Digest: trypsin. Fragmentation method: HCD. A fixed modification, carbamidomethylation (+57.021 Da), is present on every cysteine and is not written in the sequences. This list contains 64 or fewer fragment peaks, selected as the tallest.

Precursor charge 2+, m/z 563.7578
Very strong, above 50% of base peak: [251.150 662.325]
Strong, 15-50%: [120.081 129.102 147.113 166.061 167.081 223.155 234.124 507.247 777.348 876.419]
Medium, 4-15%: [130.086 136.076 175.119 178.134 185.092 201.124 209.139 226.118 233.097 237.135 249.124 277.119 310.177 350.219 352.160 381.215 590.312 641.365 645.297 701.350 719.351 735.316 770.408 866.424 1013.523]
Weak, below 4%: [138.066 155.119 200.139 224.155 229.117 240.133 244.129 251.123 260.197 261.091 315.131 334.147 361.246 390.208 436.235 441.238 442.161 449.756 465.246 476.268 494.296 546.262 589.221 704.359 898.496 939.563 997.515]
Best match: EMFENDTLK (firm)
Calculated mass: 1125.5012 Da
Bonds covered: 7 of 8
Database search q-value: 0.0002
Observed mass: 1125.501 Da
Peak labels: {"120.081": "immonium F", "129.102": "y1-H2O", "130.086": "y1-NH3", "147.113": "y1", "233.097": "a2", "260.197": "y2", "261.091": "b2", "361.246": "y3", "476.268": "y4", "590.312": "y5", "701.350": "y6-H2O", "719.351": "y6", "866.424": "y7"}